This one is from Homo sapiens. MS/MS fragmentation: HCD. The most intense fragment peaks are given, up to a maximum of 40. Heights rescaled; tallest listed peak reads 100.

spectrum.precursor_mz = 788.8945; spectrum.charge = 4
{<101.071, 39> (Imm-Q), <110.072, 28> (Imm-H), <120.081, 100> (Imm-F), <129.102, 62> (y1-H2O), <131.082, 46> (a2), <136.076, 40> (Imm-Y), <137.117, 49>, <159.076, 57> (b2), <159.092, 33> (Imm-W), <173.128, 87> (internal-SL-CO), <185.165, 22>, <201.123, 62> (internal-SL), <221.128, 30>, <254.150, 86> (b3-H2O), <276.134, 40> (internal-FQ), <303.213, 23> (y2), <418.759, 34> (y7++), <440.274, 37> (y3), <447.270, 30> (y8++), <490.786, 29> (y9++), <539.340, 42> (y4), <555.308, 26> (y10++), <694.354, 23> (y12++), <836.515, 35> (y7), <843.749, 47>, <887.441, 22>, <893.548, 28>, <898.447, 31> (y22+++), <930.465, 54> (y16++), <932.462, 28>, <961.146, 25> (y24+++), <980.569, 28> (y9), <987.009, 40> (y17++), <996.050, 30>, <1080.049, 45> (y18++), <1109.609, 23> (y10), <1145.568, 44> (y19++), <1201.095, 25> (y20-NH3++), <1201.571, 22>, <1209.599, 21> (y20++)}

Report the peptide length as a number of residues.
The peptide has 27 residues.

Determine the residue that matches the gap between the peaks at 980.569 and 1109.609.
A residue mass of 129.043, that of glutamate (E), matches the observed gap of 129.040.

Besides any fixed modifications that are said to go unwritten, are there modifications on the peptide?
None.

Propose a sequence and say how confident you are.
ASLSTFQQMWISKQEYDESGPSIVHRK [99%]

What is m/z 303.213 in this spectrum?
The ion at m/z 303.213 is y2, corresponding to the last 2 residues (RK), charge 1+.